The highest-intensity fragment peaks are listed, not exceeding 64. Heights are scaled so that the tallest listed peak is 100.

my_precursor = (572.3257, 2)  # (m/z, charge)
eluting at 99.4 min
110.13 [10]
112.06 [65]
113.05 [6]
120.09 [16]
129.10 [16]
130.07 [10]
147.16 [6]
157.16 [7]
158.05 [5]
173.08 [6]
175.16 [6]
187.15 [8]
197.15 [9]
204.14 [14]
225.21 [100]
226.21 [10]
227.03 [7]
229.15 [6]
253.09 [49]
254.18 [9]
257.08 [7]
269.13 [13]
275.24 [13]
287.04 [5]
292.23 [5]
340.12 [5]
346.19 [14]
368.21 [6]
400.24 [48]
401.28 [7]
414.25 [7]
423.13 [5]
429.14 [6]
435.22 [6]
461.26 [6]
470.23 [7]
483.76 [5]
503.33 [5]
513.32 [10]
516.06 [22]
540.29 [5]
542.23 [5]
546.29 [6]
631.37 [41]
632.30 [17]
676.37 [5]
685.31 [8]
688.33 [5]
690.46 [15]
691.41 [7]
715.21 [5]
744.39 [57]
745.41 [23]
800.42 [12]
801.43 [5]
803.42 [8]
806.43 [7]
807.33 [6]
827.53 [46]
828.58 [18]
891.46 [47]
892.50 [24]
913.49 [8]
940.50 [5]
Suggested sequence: [Delta:H(2)C(2)]-ILM[Oxidation]LGLDAAGK
Match probability: 75%
Precursor neutral mass: 1142.637 Da
Assignments:
110.13 [10] (unknown)
112.06 [65] (a1)
113.05 [6] (unknown)
120.09 [16] (unknown)
129.10 [16] (y1-H2O)
130.07 [10] (unknown)
147.16 [6] (y1)
157.16 [7] (unknown)
158.05 [5] (unknown)
173.08 [6] (unknown)
175.16 [6] (unknown)
187.15 [8] (y2-NH3)
197.15 [9] (unknown)
204.14 [14] (y2)
225.21 [100] (a2)
226.21 [10] (unknown)
227.03 [7] (unknown)
229.15 [6] (unknown)
253.09 [49] (b2)
254.18 [9] (unknown)
257.08 [7] (y3-H2O)
269.13 [13] (unknown)
275.24 [13] (y3)
287.04 [5] (unknown)
292.23 [5] (unknown)
340.12 [5] (unknown)
346.19 [14] (y4)
368.21 [6] (unknown)
400.24 [48] (b3)
401.28 [7] (b3 isotope)
414.25 [7] (unknown)
423.13 [5] (unknown)
429.14 [6] (unknown)
435.22 [6] (unknown)
461.26 [6] (y5)
470.23 [7] (unknown)
483.76 [5] (unknown)
503.33 [5] (unknown)
513.32 [10] (b4)
516.06 [22] (unknown)
540.29 [5] (unknown)
542.23 [5] (unknown)
546.29 [6] (unknown)
631.37 [41] (y7)
632.30 [17] (y7 isotope)
676.37 [5] (unknown)
685.31 [8] (unknown)
688.33 [5] (unknown)
690.46 [15] (unknown)
691.41 [7] (unknown)
715.21 [5] (unknown)
744.39 [57] (y8)
745.41 [23] (y8 isotope)
800.42 [12] (unknown)
801.43 [5] (unknown)
803.42 [8] (unknown)
806.43 [7] (unknown)
807.33 [6] (unknown)
827.53 [46] (unknown)
828.58 [18] (unknown)
891.46 [47] (y9)
892.50 [24] (y9 isotope)
913.49 [8] (unknown)
940.50 [5] (b9)

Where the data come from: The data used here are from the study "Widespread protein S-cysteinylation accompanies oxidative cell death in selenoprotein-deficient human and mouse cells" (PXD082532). Organisms in this study: Homo sapiens and Mus musculus. The sample: extract: in-gel tryptic digest. Enzyme: trypsin. Instrument: Orbitrap Fusion Lumos (fragmentation by HCD). Expect fragment mass errors of up to 0.5 m/z.